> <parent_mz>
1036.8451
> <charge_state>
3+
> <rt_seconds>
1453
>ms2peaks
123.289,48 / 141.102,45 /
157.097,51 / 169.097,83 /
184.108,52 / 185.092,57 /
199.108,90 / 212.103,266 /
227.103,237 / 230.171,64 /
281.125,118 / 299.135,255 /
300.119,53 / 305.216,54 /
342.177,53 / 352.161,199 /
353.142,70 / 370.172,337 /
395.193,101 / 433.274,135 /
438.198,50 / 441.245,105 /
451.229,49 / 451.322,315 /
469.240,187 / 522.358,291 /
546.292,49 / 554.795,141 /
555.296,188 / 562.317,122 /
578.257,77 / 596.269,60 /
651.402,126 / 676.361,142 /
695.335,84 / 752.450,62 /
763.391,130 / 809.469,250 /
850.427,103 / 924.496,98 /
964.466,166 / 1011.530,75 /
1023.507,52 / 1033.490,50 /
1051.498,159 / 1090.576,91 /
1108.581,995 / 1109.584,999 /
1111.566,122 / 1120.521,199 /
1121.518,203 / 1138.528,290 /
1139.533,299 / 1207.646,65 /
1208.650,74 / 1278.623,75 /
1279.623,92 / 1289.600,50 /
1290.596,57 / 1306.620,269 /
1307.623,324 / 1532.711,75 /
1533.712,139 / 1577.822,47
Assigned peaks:
- int PA-CO, 141.102
- int SP-CO, 157.097
- int PA, 169.097
- int PN-CO, 184.108
- int SP, 185.092
- int PE-CO, 199.108
- int PN, 212.103
- int PE, 227.103
- int PNS-H2O, 281.125
- int PNS, 299.135
- int PSD, 300.119
- tag ion, 305.216
- int PNSA, 370.172
- int PAPE, 395.193
- b(1), 433.274
- int PEPN, 438.198
- y(1), 451.322
- int PNSAV, 469.240
- y(2), 522.358
- y(8)++, 554.795
- y(8)++ M+1, 555.296
- b(2), 562.317
- int PEPNSA, 596.269
- y(3), 651.402
- b(3), 676.361
- y(4), 752.450
- b(4), 763.391
- y(5), 809.469
- b(5), 850.427
- y(6), 924.496
- b(6), 964.466
- y(7), 1011.530
- a(7), 1023.507
- b(7)-H2O, 1033.490
- b(7), 1051.498
- y(8)-H2O, 1090.576
- y(8), 1108.581
- y(8) M+1, 1109.584
- b(8)-H2O, 1120.521
- b(8)-H2O M+1, 1121.518
- b(8), 1138.528
- b(8) M+1, 1139.533
- y(9), 1207.646
- y(9) M+1, 1208.650
- a(10), 1278.623
- a(10) M+1, 1279.623
- b(10)-NH3, 1289.600
- b(10)-NH3 M+1, 1290.596
- b(10), 1306.620
- b(10) M+1, 1307.623
- b(12), 1532.711
- b(12) M+1, 1533.712
Top hit: [TMTpro]-QENSSNSSPAPEPNSAVPSDGTEAK[TMTpro] [firm]
Chemical formula: C116[13C]14H208N32[15N]4O51; Error: -0.2 ppm; Share of listed intensity explained: 90%; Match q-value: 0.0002; Taxon: Homo sapiens; Neutral mass: 3107.513 Da; Residues whose order the peaks leave open: P9-A10, P11-E12, P13-A16

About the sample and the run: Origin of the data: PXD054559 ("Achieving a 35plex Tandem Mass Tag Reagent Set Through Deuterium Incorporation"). Sampled organism(s): Homo sapiens. Experimental condition: material: cells. The digest was prepared with trypsin. The fragmentation method was HCD.